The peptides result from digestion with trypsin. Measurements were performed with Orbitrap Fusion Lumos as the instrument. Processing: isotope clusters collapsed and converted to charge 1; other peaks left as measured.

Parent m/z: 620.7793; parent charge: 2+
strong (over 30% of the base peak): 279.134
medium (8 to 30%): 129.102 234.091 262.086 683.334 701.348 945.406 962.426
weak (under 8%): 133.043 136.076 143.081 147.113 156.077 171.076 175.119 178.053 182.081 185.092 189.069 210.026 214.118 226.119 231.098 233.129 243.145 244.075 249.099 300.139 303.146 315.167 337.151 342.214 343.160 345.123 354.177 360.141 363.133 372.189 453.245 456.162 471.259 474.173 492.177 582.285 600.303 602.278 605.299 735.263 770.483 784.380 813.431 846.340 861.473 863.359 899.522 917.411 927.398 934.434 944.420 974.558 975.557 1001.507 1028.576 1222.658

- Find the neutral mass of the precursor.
  The m/z less the proton mass (1.00728), all multiplied by 2, is 1239.544 Da.

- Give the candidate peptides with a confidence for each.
  1. C(+57.02)TTEENKVPY	99%

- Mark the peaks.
  182.081 = y(1); 279.134 = y(2); 262.086 = b(2); 363.133 = b(3); 492.177 = b(4); 735.263 = b(6); 863.359 = b(7); 962.426 = b(8); 244.075 = b(2)-18; 345.123 = b(3)-18; 944.420 = b(8)-18; 945.406 = b(8)-17; 133.043 = a(1); 234.091 = a(2); 934.434 = a(8); 231.098 = internal TE; 243.145 = internal NK; 342.214 = internal NKV; 354.177 = internal ENK-18; 360.141 = internal TEE; 372.189 = internal ENK; 471.259 = internal ENKV; 136.076 = Imm-Y

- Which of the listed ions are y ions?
  y1 and y2.

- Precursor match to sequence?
  Against the calculated m/z of 620.7794, the error is -0.1 ppm.